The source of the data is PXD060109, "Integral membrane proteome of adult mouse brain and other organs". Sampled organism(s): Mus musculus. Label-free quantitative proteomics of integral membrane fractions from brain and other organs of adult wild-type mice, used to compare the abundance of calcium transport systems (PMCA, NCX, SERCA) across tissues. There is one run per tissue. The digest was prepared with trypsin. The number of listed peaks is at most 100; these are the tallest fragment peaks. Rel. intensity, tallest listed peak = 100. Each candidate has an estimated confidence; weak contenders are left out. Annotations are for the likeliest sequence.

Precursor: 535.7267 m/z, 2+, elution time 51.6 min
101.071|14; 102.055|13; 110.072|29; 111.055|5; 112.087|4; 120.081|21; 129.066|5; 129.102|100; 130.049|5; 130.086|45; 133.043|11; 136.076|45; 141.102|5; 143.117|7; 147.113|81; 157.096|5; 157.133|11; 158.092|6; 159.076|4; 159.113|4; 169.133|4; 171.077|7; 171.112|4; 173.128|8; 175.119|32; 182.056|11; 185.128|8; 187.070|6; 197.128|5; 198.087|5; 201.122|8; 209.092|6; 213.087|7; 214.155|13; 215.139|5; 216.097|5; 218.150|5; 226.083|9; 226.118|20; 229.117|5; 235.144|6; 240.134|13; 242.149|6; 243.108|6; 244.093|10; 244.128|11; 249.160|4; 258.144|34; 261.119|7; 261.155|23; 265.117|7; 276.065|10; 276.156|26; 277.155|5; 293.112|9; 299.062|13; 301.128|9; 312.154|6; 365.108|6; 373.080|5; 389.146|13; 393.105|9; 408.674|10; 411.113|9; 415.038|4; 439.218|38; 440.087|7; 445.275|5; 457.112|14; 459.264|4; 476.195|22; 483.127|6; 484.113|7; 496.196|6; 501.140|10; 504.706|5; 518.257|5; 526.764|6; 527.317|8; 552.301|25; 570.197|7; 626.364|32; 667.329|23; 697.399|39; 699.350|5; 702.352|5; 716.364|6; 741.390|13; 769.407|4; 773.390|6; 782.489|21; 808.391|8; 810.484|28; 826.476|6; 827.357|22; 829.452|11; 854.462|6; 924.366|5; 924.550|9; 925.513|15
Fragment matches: 102.055 a(1), 129.102 y(1)-H2O, 130.049 b(1), 130.086 y(1)-NH3, 133.043 imm(C(cam)), 136.076 imm(Y), 147.113 y(1), 216.097 a(2), 226.083 b(2)-H2O, 244.093 b(2), 258.144 y(2)-H2O, 276.156 y(2), 389.146 int(C[Carbamidomethyl]DL), 439.218 y(3), 501.140 b(4)-H2O, 552.301 y(4), 667.329 y(5), 827.357 y(6), 924.366 y(7)-NH3
Assignment: [Formyl]-TNC[Carbamidomethyl]DLYEK (fairly confident)
Modified residues: formylation on the N-terminus and carbamidomethylation on C3
Mass error: +0.2 ppm
Backbone bonds with an ion: 7 of 7
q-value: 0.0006
Taxon: Mus musculus
Observed mass: 1069.439 Da
Stretches of unproven order: none